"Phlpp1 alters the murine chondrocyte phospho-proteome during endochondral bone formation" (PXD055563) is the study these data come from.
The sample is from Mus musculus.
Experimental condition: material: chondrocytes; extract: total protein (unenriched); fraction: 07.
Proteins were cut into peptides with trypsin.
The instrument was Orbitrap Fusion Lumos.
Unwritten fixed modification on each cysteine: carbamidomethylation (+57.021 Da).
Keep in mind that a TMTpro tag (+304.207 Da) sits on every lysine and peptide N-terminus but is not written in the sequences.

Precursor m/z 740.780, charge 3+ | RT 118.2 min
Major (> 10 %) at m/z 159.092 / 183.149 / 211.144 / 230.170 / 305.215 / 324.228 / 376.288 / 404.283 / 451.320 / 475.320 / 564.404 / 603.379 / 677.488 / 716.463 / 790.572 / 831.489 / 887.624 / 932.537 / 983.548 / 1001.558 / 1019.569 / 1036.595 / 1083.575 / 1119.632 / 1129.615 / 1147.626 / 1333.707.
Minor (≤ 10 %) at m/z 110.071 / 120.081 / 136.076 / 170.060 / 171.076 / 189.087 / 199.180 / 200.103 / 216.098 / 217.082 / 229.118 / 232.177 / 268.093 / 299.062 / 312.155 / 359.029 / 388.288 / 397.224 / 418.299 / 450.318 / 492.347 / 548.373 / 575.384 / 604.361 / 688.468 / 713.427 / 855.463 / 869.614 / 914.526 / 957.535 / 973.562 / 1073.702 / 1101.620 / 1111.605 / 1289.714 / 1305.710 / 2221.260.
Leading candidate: VAQLDTSQWPLLLK (99%)
Mods: only the fixed ones; Calculated monoisotopic mass: 2219.3175 Da; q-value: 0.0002; Measured neutral mass: 2219.318 Da
Ion assignments: 159.09 = imm W; 171.08 = internal-TS-H2O; 183.15 = internal-PL-CO; 189.09 = internal-TS; 200.10 = internal-AQ; 211.14 = internal-PL; 216.10 = internal-SQ; 217.08 = internal-DT; 229.12 = internal-LD; 305.22 = intact tag; 324.23 = internal-PLL; 376.29 = a1; 397.22 = internal-WPL; 404.28 = b1; 451.32 = y1; 475.32 = b2; 564.40 = y2; 575.38 = a3; 603.38 = b3; 677.49 = y3; 688.47 = a4; 716.46 = b4; 790.57 = y4; 831.49 = b5; 887.62 = y5; 914.53 = b6-H2O; 932.54 = b6; 1001.56 = b7-H2O; 1019.57 = b7; 1073.70 = y6; 1119.63 = a8; 1129.62 = b8-H2O; 1147.63 = b8; 1305.71 = a9; 1333.71 = b9